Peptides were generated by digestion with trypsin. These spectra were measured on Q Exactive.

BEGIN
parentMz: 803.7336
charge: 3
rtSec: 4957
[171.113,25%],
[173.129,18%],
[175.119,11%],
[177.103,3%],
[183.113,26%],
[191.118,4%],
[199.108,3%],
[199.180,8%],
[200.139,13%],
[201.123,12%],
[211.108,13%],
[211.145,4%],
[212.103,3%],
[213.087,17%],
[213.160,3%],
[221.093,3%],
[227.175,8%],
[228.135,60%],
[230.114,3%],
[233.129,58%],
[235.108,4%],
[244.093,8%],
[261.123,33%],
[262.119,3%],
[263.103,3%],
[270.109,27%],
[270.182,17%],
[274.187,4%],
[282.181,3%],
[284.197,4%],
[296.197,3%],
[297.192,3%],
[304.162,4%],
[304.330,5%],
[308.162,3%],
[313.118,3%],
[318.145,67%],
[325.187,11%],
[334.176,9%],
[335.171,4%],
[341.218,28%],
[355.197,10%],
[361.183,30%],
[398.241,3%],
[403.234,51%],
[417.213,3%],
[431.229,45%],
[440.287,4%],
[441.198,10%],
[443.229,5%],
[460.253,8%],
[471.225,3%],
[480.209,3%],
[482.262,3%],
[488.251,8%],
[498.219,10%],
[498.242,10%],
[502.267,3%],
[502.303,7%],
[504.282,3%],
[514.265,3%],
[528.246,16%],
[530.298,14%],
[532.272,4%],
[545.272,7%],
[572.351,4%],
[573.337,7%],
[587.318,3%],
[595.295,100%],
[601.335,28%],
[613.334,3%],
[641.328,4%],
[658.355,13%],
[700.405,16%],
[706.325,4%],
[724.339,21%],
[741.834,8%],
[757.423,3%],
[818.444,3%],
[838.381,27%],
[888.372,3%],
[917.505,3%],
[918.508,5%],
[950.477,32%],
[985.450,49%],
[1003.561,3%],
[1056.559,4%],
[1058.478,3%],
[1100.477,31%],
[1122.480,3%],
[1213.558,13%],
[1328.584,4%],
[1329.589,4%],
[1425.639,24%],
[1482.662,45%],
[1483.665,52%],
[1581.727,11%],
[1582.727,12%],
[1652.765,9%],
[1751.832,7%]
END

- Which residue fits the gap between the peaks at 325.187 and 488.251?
  The observed gap, 163.064, agrees with the residue mass of tyrosine (Y), 163.063.

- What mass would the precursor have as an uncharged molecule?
  M = (m/z − 1.00728) × 3 = 2408.179 Da.

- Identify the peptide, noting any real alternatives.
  {"INPYGIVAVGPDLDFNEPHGRE": "confident, 99%"}

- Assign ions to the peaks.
  y(5) 595.30, int PYG 318.15, b(2) 228.14, int PY-CO 233.13, y(13) M+1 1483.67, y(8) 985.45, int PYGI 431.23, y(13) 1482.66, int PY 261.12, y(9) 1100.48, y(3) 361.18, int PYGIVA 601.34, int GIVA 341.22, int GPD 270.11, y(7) 838.38, int GI 171.11, y(12) 1425.64, y(6) 724.34, int PD 213.09, int GIV 270.18, b(5)-NH3 528.25, int PYGIV 530.30, y(10) 1213.56, b(6) 658.36, a(2) 200.14, b(2)-NH3 211.11, y(14) M+1 1582.73, b(3) 325.19, y(14) 1581.73, y(4) 498.24, int PDLD 441.20, y(15) 1652.77, int YGI 334.18, int NE 244.09, a(4) 460.25, b(4) 488.25, y(13)++ 741.83, b(5) 545.27, y(16) 1751.83, y(2) 304.16, b(6)-NH3 641.33, y(11) M+1 1329.59, int IVA 284.20, y(11) 1328.58, y(6)-H2O 706.33, int DF-CO 235.11, int IV 213.16, b(7) 757.42, int DF 263.10, a(3) 297.19, b(3)-NH3 308.16, int FN 262.12, int YG 221.09, int NP 212.10, b(4)-NH3 471.23

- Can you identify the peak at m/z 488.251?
  The ion b(4) accounts for m/z 488.251: the first 4 residues (INPY), charge 1+.

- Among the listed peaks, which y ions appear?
  y2, y3, y4, y5, y6, y7, y8, y9, y10, y11, y12, y13, y14, y15 and y16.